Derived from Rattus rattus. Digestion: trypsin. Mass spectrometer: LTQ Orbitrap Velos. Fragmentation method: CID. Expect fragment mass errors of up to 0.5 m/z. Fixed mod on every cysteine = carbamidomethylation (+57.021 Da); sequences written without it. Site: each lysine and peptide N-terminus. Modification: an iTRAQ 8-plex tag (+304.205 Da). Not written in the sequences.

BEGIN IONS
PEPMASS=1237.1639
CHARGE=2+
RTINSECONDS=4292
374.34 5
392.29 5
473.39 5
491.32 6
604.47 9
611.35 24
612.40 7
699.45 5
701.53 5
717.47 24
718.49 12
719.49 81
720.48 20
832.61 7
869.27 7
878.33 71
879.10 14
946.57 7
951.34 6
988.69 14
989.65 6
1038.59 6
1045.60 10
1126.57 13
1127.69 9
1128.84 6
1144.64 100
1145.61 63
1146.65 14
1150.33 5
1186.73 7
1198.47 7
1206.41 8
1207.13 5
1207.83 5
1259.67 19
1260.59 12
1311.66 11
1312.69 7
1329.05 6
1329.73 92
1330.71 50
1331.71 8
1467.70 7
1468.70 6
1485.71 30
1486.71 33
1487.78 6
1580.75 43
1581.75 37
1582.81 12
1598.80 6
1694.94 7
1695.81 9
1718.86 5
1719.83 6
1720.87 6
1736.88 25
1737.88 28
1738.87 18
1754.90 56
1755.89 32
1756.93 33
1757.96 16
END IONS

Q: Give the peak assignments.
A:
  1144.64 y11
  1329.73 b9
  719.49 b4
  878.33 y16²⁺
  1145.61 y11 13C
  1754.90 y16
  1330.71 b9 13C
  1486.71 y14 13C
  1755.89 y16 13C
  1485.71 y14
  1736.88 y16-H2O
  717.47 y7
  720.48 b4 13C
  1259.67 y12
  988.69 b6
  1126.57 y11-H2O
  718.49 y7 13C
  1260.59 y12 13C
  1311.66 b9-H2O
  1045.60 y10
  1127.69 y11-H2O 13C
  604.47 b3
  1467.70 y14-H2O
  832.61 b5
  1186.73 a8
  491.32 b2
  989.65 b6 13C
  392.29 b1
  699.45 y7-H2O
  1150.33 b19²⁺
  701.53 b4-H2O
  473.39 b2-H2O

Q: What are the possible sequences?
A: SVIDLRPEDVAQESGILGDR [0.99]

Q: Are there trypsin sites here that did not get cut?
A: No site was missed.